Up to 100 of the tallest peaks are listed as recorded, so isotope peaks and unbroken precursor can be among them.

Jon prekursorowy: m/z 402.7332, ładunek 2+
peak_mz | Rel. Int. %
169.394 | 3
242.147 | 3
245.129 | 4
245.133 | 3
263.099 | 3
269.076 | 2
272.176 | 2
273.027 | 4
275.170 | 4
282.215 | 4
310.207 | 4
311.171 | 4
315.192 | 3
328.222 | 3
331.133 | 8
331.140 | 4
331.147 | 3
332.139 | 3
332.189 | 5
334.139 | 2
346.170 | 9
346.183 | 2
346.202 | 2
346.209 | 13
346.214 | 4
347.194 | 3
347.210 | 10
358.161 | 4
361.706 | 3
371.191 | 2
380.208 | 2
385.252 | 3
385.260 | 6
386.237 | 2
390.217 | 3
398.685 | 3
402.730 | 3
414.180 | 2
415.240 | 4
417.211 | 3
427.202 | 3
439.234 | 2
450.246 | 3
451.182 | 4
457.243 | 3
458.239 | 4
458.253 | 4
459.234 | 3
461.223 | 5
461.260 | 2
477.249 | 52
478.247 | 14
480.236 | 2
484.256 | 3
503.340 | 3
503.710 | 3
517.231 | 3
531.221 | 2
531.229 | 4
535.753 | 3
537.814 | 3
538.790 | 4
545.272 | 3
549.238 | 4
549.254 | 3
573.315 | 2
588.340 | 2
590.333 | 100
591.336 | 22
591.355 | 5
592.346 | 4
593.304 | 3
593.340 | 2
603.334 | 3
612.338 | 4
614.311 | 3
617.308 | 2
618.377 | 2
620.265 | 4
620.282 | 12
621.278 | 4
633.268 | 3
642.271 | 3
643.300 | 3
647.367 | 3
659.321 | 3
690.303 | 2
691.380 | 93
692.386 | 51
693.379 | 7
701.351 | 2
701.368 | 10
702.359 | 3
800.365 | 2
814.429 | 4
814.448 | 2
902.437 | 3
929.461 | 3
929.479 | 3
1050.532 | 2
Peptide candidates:
1. LTIMAQK [99%]
Mods: none; Formula: C35H65N9O10S; Theoretical neutral mass: 803.4575 Da; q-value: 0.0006
Fragment matches: 275.170 -> y2; 346.209 -> y3; 477.249 -> y4; 590.333 -> y5; 691.380 -> y6; 328.222 -> b3; 245.133 -> IM internal; 591.336 -> y5 M+1; 692.386 -> y6 M+1

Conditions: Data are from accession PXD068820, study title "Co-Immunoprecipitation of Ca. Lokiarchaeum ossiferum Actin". The sample was obtained from Candidatus Lokiarchaeum ossiferum. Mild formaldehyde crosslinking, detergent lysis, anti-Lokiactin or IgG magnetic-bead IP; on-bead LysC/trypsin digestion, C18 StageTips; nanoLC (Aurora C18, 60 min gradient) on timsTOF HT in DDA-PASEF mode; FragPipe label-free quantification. Conditions of this sample: material: formaldehyde-crosslinked cell lysate; treatment: anti-Lokiactin antibody pull-down; extract: immunoprecipitation, on-bead digest. Protease for the digest: trypsin. The instrument in this experiment was timsTOF HT.